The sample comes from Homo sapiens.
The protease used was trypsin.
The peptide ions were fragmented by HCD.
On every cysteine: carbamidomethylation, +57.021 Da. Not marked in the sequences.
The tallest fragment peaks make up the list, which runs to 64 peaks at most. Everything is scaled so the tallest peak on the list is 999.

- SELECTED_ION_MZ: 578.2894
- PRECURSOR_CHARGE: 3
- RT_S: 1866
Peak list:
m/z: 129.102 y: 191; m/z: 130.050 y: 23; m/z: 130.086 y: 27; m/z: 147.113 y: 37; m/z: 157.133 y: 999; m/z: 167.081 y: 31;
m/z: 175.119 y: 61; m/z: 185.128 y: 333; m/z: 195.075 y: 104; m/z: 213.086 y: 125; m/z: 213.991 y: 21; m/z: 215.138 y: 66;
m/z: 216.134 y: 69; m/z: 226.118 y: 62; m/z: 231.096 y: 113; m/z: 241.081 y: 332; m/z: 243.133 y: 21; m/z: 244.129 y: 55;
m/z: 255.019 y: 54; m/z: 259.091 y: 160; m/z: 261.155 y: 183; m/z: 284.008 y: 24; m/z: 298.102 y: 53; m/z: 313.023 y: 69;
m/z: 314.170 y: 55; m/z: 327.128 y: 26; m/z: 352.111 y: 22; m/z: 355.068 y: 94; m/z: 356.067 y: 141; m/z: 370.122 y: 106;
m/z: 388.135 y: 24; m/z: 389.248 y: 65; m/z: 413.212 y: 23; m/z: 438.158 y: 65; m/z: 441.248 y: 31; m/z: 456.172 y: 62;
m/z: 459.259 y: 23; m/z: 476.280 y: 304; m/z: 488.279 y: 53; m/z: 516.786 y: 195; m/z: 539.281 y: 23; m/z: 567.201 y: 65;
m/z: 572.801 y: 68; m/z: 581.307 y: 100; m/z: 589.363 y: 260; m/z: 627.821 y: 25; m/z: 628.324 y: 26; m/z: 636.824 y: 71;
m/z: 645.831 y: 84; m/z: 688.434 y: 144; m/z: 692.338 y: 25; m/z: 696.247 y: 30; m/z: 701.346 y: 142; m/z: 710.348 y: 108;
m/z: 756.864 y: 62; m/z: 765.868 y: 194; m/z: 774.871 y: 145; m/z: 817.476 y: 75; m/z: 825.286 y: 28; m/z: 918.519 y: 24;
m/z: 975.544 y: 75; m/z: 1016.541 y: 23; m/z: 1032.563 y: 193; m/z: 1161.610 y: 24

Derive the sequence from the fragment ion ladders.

Precursor: m/z 578.2894; charge: 3+; neutral mass: 1731.846 Da.

Here is the y series, read from the C-terminus and starting from water plus a proton (19.018):
y1 147.113: +128.095 = K
y2 261.155: +114.042 = N
y3 389.248: +128.093 = K
y4 476.280: +87.032 = S
y5 589.363: +113.083 = L/I
y6 688.434: +99.071 = V
y7 817.476: +129.042 = E
y8 918.519: +101.043 = T
y9 975.544: +57.025 = G
y10 1032.563: +57.019 = G
y11 1161.610: +129.047 = E
Remaining mass between the last y ion and MH+: 571.24 = a gap (residues unknown)

We read the b series from the N-terminus, starting from a proton (1.007):
b2 185.128: +184.121 = a gap, perhaps A + L/I
b3 314.170: +129.042 = E

b 314.170 plus y 1161.610 differs from the neutral mass plus two protons by 258.08 = a mass that would fit E + E

From these steps alone: <gap 184.121>E<gap 258.08>EGGTEVLSKNK. Read L as L or I.

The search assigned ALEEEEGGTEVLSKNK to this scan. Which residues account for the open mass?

184.121: AL, 184.121 by calculation
258.08: EE, 258.085 by calculation
Total: 1731.853 Da calculated, 1731.846 Da from the precursor.

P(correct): 0.99
Assignments: [(157.133, "a2"), (185.128, "b2"), (241.081, "internal EE-H2O"), (476.280, "y4"), (589.363, "y5"), (516.786, "y10(2+)"), (765.868, "y14-H2O(2+)"), (1032.563, "y10"), (129.102, "y1-H2O"), (261.155, "y2"), (259.091, "internal EE"), (774.871, "y14(2+)"), (688.434, "y6"), (701.346, "y13-H2O(2+)"), (213.086, "internal TE-H2O"), (231.096, "internal TE"), (710.348, "y13(2+)"), (370.122, "internal EEE-H2O"), (581.307, "y11(2+)"), (645.831, "y12(2+)"), (975.544, "y9"), (817.476, "y7"), (636.824, "y12-H2O(2+)"), (216.134, "internal SK"), (572.801, "y11-NH3(2+)"), (215.138, "internal LE-CO"), (389.248, "y3"), (314.170, "b3"), (244.129, "y2-NH3"), (488.279, "y9(2+)"), (147.113, "y1"), (130.086, "y1-NH3"), (388.135, "internal EEE"), (918.519, "y8"), (1161.610, "y11"), (459.259, "y4-NH3"), (243.133, "internal LE")]